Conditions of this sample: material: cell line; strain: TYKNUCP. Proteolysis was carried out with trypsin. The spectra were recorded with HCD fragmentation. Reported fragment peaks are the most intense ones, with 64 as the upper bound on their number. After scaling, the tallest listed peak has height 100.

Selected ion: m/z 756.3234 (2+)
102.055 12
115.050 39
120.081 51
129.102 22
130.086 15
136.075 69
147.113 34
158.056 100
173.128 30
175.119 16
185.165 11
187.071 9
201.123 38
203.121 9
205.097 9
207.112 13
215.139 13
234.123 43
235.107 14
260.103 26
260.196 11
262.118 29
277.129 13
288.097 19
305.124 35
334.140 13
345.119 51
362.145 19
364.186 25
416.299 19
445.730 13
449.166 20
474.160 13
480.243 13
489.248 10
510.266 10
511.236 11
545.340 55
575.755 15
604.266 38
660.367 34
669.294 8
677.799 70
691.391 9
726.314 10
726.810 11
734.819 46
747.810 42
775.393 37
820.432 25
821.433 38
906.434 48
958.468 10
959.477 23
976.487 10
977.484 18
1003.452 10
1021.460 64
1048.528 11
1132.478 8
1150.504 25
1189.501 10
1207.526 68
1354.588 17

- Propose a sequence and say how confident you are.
  [Carbamyl]-NFGEDMDDERLK (confident)

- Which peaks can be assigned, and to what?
  y1 = 147.113 | y2 = 260.196 | y3 = 416.299 | y4 = 545.340 | y5 = 660.367 | y6 = 775.393 | y7 = 906.434 | y8 = 1021.460 | y8++ = 511.236 | y9 = 1150.504 | y9++ = 575.755 | y10 = 1207.526 | y10++ = 604.266 | y11 = 1354.588 | y11++ = 677.799 | b1 = 158.056 | b2 = 305.124 | b3 = 362.145 | y1-H2O = 129.102 | y1-NH3 = 130.086 | y8-H2O = 1003.452 | b2-NH3 = 288.097 | b3-NH3 = 345.119 | b4-NH3 = 474.160 | a2 = 277.129 | precursor-NH3++ = 747.810 | int(GE) = 187.071 | int(FG) = 205.097 | int(FGE) = 334.140 | int(FGED) = 449.166 | immonium E = 102.055 | immonium F = 120.081

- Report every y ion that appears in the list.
  y1, y2, y3, y4, y5, y6, y7, y8, y9, y10 and y11.

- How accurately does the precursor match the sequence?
  By calculation the m/z is 756.3252, which means an error of -2.4 ppm.